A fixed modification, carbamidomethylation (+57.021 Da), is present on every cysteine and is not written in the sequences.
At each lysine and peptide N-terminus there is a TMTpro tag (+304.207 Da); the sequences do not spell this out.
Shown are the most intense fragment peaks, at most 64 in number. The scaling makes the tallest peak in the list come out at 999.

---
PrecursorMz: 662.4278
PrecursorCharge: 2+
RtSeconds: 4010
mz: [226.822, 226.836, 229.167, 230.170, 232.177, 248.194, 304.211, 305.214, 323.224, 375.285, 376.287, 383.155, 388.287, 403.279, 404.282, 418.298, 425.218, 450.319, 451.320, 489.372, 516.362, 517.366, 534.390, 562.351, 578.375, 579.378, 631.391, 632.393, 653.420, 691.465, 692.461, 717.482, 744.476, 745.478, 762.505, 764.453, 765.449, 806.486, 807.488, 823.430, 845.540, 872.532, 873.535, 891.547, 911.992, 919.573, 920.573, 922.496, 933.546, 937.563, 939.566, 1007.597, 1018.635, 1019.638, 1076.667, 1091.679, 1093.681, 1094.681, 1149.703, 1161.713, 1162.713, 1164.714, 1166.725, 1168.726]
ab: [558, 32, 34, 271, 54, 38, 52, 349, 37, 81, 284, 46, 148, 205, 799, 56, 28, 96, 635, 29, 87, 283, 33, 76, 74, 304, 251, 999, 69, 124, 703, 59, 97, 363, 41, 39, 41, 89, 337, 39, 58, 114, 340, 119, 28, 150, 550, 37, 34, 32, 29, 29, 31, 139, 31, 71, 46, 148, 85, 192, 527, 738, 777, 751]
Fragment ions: {"whole tag": 305.214, "a1": 376.287, "b1": 404.282, "y1": 451.320, "a2": 489.372, "b2": 517.366, "y3-NH3": 562.351, "y3": 579.378, "b3": 632.393, "parent-H2O(2+)": 653.420, "y4": 692.461, "a4": 717.482, "b4": 745.478, "y5": 807.488, "a6": 845.540, "b6": 873.535, "y6": 920.573}
Candidate peptides:
  VLN[Deamidated]LAGK - very high
PTMs: deamidation on N3 | Chemical formula: C48[13C]14H108N10[15N]4O16 | Calculated monoisotopic mass: 1322.8419 Da | Error: -0.6 ppm | Matched intensity: 48% | Taxon: Bdellovibrio bacteriovorus | Order not shown by the fragments: A5-G6

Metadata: Peptides were produced with trypsin as the protease. Instrument of acquisition: Orbitrap Fusion Lumos.